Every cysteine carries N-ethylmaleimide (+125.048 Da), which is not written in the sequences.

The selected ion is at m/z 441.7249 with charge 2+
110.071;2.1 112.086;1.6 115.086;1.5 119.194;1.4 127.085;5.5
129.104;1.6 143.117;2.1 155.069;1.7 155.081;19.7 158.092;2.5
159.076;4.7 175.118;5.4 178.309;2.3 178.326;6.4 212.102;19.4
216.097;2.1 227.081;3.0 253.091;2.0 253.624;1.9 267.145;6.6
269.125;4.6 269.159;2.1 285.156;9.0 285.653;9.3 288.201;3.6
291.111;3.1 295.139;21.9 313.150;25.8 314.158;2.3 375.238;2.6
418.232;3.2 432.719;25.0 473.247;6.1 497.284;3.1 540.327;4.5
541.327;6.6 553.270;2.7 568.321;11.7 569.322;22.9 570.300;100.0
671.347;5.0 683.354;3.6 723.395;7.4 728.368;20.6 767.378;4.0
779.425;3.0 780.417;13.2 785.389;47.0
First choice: PGGTPGGPSR, probability 0.99
Molecular formula: C36H59N13O13
Precursor error: -0.3 ppm
Explained intensity: 72%
Bonds covered: 6 of 9
Peptide ends: one end was not made by the enzyme
Peak assignments:
y6+: 570.300
y9+: 785.389
b4+: 313.150
precursor-H2O++: 432.719
b4-H2O+: 295.139
y8+: 728.368
b2+: 155.081
b3+: 212.102
y6++: 285.653
a4+: 285.156
y5+: 473.247
a2+: 127.085
y1+: 175.118
y7+: 671.347
internal GT: 159.076
y9-H2O+: 767.378
y6-NH3+: 553.270
y1-NH3+: 158.092
internal GGT: 216.097
imm R-NH3: 112.086

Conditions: Species in the dataset: Yarrowia lipolytica and Rhodotorula toruloides. The sample: strain: IFO0880; material: cells; method: label-free data-dependent acquisition, Orbitrap Fusion Lumos. Protein cleavage by trypsin. The peptide ions were fragmented by HCD.